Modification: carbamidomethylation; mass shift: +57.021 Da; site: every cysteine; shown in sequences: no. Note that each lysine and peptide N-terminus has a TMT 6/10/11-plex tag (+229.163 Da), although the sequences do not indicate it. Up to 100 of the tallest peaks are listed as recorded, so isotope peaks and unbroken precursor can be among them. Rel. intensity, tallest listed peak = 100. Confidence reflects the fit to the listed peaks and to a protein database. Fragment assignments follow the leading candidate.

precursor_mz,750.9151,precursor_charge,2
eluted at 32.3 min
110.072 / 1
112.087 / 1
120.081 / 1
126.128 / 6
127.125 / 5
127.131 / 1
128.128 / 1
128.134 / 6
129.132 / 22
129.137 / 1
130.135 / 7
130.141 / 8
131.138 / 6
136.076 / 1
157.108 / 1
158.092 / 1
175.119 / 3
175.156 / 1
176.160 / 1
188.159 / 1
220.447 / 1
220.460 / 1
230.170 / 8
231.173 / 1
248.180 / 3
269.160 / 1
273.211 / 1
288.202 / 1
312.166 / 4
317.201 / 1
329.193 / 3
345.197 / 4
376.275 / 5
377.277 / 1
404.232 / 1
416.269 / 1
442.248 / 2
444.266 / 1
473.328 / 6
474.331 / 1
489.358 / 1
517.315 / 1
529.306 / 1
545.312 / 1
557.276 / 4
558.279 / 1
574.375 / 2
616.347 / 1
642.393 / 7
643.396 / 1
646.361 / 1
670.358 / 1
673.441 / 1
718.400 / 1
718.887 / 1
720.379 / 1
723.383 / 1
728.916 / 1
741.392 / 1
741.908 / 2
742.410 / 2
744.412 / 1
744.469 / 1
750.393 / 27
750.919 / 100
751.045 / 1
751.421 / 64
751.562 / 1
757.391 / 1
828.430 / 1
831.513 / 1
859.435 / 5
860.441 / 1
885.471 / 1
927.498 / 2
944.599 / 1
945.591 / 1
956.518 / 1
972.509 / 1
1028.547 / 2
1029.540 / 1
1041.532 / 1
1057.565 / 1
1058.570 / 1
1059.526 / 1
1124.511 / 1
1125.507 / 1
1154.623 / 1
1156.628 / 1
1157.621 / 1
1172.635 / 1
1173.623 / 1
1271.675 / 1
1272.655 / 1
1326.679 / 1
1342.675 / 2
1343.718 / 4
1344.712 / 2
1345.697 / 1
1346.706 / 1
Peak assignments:
- 175.119: y1 +R
- 329.193: y3 +PG
- 529.306: y5 +SL
- 642.393: y6 +L
- 885.471: y8 +QD
- 956.518: y9 +A
- 1057.565: y10 +T
- 1156.628: y11 +V
- 345.197: b1 +D
- 444.266: b2 +V
- 545.312: b3 +T
- 616.347: b4 +A
- 744.412: b5 +Q
- 859.435: b6 +D
- 972.509: b7 +L
- 1172.635: b9 +SL
- 157.108: y1-H2O
- 158.092: y1-NH3
- 312.166: y3-NH3
- 1041.532: b8-H2O
- 1154.623: b9-H2O
- 317.201: a1
- 416.269: a2
- 517.315: a3
- 741.908: p-H2O²⁺
- 750.919: p²⁺
- 112.087: imm R-NH3
- 230.170: tag ion
- 126.128: reporter
- 127.125: reporter
- 127.131: reporter
- 128.128: reporter
- 128.134: reporter
- 129.132: reporter
- 129.137: reporter
- 130.135: reporter
- 130.141: reporter
- 131.138: reporter
- 231.173: tag ion isotope
- 643.396: y6 isotope
- 742.410: p-H2O²⁺ isotope
- 751.421: p²⁺ isotope
- 860.441: b6 isotope
- 1058.570: y10 isotope
Peptide call: DVTAQDLSLPGR, 0.99
Modifications: only the fixed ones; Calculated monoisotopic mass: 1499.8147 Da; Error: +0.7 ppm; Bonds covered: 9 of 11; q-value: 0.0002; From protein: Endonuclease (DQK91_07380, A0A6P1ZM34); Protein positions: 111-122; Species: Oceanidesulfovibrio marinus

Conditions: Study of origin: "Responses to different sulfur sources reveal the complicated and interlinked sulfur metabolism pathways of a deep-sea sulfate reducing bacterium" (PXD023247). The sample comes from Oceanidesulfovibrio marinus. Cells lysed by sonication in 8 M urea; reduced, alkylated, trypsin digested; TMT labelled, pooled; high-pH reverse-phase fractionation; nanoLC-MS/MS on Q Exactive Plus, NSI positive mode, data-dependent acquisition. Conditions of this sample: run type: fraction series; strain: CS1; material: cells. Digestion: trypsin. Instrument: Q Exactive Plus (fragmentation by HCD).